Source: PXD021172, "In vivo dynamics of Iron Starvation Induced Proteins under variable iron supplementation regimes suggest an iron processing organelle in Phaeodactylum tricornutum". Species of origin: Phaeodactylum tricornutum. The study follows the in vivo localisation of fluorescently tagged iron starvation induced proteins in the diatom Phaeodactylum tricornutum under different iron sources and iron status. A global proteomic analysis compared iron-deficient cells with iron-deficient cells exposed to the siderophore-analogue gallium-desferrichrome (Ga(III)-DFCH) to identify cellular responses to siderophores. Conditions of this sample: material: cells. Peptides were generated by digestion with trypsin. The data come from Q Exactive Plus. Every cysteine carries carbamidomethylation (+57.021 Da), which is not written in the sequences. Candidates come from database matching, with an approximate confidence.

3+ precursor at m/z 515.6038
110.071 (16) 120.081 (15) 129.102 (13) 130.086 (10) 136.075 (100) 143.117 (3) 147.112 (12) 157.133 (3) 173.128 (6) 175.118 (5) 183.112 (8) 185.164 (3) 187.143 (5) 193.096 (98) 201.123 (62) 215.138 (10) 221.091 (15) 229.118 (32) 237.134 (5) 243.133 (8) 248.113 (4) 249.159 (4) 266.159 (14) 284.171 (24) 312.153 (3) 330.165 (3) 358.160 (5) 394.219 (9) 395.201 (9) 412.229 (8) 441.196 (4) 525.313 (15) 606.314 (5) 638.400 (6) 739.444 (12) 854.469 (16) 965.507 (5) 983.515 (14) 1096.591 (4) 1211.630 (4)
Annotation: y1 +K at 147.112 | y2 +H at 284.171 | y3 +Q at 412.229 | y4 +L at 525.313 | y5 +L at 638.400 | y6 +T at 739.444 | y7 +D at 854.469 | y8 +E at 983.515 | y9 +L at 1096.591 | y10 +D at 1211.630 | y10(2+) at 606.314 | b2 +GY at 221.091 | y1-H2O at 129.102 | y1-NH3 at 130.086 | y2-H2O at 266.159 | y3-H2O at 394.219 | y3-NH3 at 395.201 | y8-H2O at 965.507 | a2 at 193.096 | internal TL-CO at 187.143 | internal ID-CO at 201.123 | internal TL at 215.138 | internal ID at 229.118 | internal LE at 243.133 | internal DTL-H2O at 312.153 | internal DTL at 330.165 | internal DLE at 358.160 | imm H at 110.071 | imm Y at 136.075
Potential peptides:
1. GYIDLEDTLLQHK: 99%
PTMs: none
Molecular formula: C69H109N17O23
Precursor error: +0.9 ppm
Matched intensity: 90%
Backbone bonds with an ion: 11 of 12
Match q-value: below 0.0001